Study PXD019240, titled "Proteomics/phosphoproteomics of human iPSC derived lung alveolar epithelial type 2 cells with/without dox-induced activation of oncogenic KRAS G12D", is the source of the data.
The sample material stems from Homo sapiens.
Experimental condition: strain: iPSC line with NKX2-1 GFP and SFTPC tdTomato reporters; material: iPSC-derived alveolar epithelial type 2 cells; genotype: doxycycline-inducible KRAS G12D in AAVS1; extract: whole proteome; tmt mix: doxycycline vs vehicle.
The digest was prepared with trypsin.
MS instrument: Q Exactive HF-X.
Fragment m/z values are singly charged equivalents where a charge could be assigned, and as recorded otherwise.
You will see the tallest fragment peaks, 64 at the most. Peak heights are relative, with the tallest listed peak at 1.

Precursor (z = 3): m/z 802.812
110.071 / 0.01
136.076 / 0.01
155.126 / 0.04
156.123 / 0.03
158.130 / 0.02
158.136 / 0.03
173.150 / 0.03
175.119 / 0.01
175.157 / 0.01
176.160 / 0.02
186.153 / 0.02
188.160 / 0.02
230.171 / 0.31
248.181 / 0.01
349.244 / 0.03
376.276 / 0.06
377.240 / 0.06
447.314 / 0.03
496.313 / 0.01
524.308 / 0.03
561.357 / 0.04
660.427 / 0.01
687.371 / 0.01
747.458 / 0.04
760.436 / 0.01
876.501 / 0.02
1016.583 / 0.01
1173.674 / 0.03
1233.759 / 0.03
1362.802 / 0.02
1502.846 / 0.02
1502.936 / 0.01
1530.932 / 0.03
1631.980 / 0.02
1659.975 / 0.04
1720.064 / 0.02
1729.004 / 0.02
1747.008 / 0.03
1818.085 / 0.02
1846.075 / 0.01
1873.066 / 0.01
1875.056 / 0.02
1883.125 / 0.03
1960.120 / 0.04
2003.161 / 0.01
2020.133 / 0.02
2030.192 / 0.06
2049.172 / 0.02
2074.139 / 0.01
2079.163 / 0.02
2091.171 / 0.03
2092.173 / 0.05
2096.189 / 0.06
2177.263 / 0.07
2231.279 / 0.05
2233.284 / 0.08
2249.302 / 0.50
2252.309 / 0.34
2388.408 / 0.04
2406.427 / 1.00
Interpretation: (+229.16)-FFYK(+229.16)EK(+229.16)ESVNAK(+229.16) (prob. 99%)
PTMs: a TMT 6/10/11-plex tag on the N-terminus, a TMT 6/10/11-plex tag on K4, a TMT 6/10/11-plex tag on K6 and a TMT 6/10/11-plex tag on K12
Monoisotopic mass: 2405.4130 Da
Bond coverage: 11 of 11
Source protein: Ubiquitin carboxyl-terminal hydrolase 14 (USP14, P54578)
Location: 331-342
Neutral mass: 2405.414 Da
Ion assignments: 136.076 [imm Y] | 230.171 [intact tag] | 349.244 [a_1+] | 376.276 [y_1+] | 377.240 [b_1+] | 447.314 [y_2+] | 496.313 [a_2+] | 524.308 [b_2+] | 561.357 [y_3+] | 660.427 [y_4+] | 687.371 [b_3+] | 747.458 [y_5+] | 876.501 [y_6+] | 1173.674 [b_5+] | 1233.759 [y_7+] | 1362.802 [y_8+] | 1502.936 [a_6+] | 1530.932 [b_6+] | 1631.980 [a_7+] | 1659.975 [b_7+] | 1720.064 [y_9+] | 1729.004 [b_8-H2O+] | 1747.008 [b_8+] | 1818.085 [a_9+] | 1846.075 [b_9+] | 1883.125 [y_10+] | 1960.120 [b_10+] | 2030.192 [y_11+] | 2406.427 [precursor+]